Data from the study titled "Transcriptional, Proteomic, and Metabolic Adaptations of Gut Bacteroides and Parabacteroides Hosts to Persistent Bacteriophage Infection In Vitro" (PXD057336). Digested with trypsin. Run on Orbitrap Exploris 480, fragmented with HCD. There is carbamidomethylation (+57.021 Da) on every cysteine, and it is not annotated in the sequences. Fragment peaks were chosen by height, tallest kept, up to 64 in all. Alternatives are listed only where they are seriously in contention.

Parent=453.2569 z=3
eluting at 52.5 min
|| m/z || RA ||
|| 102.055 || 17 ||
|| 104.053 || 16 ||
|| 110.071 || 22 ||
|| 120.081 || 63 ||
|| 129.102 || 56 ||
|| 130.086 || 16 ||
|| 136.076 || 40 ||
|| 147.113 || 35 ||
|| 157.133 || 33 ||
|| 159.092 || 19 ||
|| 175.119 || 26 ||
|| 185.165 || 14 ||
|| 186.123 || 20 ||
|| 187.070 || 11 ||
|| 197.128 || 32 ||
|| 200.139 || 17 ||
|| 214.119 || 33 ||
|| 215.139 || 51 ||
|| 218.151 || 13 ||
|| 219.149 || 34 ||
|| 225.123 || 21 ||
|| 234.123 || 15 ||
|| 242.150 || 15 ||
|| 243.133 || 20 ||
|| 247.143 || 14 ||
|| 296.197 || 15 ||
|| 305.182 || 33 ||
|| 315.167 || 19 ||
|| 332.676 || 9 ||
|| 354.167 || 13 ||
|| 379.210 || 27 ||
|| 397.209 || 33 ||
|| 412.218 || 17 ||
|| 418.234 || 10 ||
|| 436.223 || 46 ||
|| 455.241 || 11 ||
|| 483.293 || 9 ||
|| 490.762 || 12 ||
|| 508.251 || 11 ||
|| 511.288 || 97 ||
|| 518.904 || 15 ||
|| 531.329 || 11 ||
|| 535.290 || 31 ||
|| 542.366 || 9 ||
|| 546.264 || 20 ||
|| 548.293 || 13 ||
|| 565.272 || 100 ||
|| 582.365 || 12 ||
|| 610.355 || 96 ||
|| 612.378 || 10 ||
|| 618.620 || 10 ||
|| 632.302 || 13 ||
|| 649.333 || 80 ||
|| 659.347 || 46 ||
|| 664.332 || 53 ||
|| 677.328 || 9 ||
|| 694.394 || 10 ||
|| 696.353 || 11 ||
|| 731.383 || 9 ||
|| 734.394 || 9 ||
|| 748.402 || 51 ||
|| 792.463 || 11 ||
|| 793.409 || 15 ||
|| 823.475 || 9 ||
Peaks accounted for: {"511.288": "b5", "610.355": "b6", "649.333": "y6", "129.102": "y1-H2O", "748.402": "y7", "436.223": "y4", "147.113": "y1", "305.182": "y3", "535.290": "y5", "315.167": "b3", "412.218": "b4", "200.139": "y2-H2O", "104.053": "imm. M", "130.086": "y1-NH3", "296.197": "internal-PVV", "247.143": "b5-H2O^2", "632.302": "y6-NH3", "218.151": "y2", "582.365": "a6", "483.293": "a5", "823.475": "b8"}
Call: KDAPVVVNVMSAK - 0.99
Mods: none | Chemical formula: C59H104N16O18S | Calculated mass: 1356.7435 Da | Precursor error: +3.9 ppm | Matched intensity: 42% | Bonds covered: 10 of 12 | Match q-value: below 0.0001 | Order taken from the database: K1-A3